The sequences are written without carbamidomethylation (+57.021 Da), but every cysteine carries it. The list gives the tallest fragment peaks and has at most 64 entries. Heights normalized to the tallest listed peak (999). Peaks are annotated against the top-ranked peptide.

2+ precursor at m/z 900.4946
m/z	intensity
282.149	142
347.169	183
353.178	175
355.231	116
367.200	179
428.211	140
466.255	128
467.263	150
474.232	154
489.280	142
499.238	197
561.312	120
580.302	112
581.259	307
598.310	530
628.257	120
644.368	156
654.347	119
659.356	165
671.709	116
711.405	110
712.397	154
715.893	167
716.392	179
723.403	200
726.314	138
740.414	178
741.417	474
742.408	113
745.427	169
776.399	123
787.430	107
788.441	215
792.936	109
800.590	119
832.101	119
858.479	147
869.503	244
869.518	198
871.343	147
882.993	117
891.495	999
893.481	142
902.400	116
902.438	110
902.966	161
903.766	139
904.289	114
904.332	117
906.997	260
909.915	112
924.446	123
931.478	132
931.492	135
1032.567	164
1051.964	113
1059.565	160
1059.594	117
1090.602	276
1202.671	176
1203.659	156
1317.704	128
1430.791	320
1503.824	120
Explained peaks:
- 644.368: y6+
- 741.417: y7+ +P
- 869.518: y8+ +K
- 1032.567: y9+ +Y
- 1202.671: y11+ +LG
- 1317.704: y12+ +D
- 659.356: y12++
- 1430.791: y13+ +L
- 715.893: y13++
- 598.310: b6+
- 711.405: b7+ +L
- 931.492: b9+ +GY
- 1059.594: b10+ +K
- 723.403: y7-H2O+
- 742.408: y14-H2O++
- 282.149: b3-NH3+
- 353.178: b4-NH3+
- 466.255: b5-NH3+
- 580.302: b6-H2O+
- 891.495: prec-H2O++
- 355.231: int(VAAL)
- 716.392: y13++ isotope
Match: QVAALDLGYKPGVEAIR
Chance of being right: 0.99
Alternatives: none close
Modifications: none; Chemical formula: C81H134N22O24; Precursor mass error: -10.8 ppm; Explained intensity: 44%; Backbone bonds with an ion: 8 of 16; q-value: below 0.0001; Specificity: one end was not made by the enzyme

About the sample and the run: Sample details: organism: Macaca fascicularis; material: sperm. Digestion was done with trypsin. MS/MS acquired on timsTOF Pro.